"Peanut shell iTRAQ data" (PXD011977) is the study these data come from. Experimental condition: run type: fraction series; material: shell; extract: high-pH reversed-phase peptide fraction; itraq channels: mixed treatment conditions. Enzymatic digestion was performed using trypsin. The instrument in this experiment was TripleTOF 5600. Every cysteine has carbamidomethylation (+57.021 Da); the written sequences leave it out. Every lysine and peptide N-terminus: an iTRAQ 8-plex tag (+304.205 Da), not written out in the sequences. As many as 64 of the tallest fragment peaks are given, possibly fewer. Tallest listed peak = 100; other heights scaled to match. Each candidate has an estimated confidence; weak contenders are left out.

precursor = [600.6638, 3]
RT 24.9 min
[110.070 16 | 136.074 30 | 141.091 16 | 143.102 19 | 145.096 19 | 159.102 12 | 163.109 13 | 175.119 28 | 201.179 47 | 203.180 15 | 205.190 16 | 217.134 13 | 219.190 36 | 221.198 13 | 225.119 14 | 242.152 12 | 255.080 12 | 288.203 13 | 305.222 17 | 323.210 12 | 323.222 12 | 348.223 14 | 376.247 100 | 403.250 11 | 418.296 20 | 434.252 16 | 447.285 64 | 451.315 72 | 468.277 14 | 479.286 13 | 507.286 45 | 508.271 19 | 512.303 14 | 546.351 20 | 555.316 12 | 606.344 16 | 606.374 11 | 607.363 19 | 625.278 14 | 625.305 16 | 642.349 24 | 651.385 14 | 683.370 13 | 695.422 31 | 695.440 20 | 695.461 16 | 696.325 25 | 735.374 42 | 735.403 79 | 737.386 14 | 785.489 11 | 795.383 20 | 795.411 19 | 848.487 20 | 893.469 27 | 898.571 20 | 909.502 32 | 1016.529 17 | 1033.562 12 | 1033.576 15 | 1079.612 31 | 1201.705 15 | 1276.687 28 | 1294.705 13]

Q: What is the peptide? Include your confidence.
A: AMVELEGAPFK, probability 0.95

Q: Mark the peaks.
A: y1 451.315; y3 695.440; y3 2+ 348.223; b1 376.247; b2 507.286; b4 735.403; b5 848.487; y9-NH3 1276.687; b7-H2O 1016.529; a2 479.286
Probably mixed in: EHAPVALGASGAAAVVAESYAR, 4+, precursor 601.06. Ions: y1 175.119; b3 642.349; y6 696.325; b6 909.502; b8 1079.612; b11 1294.705